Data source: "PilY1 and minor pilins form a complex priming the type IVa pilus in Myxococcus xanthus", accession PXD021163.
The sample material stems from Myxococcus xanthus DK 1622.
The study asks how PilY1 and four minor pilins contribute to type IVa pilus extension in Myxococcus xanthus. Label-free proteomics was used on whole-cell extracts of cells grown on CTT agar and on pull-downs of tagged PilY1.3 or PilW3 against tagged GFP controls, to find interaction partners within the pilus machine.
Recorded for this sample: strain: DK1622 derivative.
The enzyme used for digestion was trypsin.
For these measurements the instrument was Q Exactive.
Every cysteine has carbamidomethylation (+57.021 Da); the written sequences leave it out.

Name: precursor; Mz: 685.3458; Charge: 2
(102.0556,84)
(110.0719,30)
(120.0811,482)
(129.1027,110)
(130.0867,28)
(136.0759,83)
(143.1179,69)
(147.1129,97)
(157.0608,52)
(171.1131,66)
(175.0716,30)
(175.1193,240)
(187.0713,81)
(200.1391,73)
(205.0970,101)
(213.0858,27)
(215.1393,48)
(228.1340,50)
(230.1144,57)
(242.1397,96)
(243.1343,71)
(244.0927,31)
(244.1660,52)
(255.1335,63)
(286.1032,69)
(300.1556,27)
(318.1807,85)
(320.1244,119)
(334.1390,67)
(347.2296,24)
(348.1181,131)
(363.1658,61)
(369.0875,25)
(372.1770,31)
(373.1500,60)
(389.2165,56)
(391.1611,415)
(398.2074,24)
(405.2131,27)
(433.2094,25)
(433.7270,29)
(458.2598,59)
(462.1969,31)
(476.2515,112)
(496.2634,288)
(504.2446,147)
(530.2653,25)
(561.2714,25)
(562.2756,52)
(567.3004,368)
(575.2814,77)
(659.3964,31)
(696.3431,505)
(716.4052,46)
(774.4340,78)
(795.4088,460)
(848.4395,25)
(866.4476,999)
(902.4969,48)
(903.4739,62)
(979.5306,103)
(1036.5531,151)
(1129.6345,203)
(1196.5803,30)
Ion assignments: 102.0556 immonium E, 110.0719 immonium H, 120.0811 immonium F, 143.1179 int GI-CO, 171.1131 int GI, 175.1193 y1, 187.0713 b2, 205.0970 int FG, 300.1556 int AVE, 318.1807 int FGI, 320.1244 int DFG, 334.1390 b3, 363.1658 a4, 373.1500 b4-H2O, 389.2165 int FGIA, 391.1611 b4, 398.2074 y7++, 433.2094 int DFGI, 433.7270 y8++, 476.2515 a5, 496.2634 y4, 504.2446 b5, 567.3004 y5, 575.2814 b6, 696.3431 y6, 795.4088 y7, 848.4395 y8-H2O, 866.4476 y8, 979.5306 y9, 1036.5531 y10
Ranking: {"ADFGIAVEAPSHR": "99%"}
PTMs: none | Elemental formula: C60H92N18O19 | Monoisotopic mass: 1368.6786 Da | Error: -1.1 ppm | Share of listed intensity explained: 73% | Cleavages seen: 9 of 12 | From protein: Lipoprotein (MXAN_5587, Q1D0U7) | Location: 160-172 | Neutral mass: 1368.677 Da | Residues whose order the peaks leave open: A1-D2, P10-H12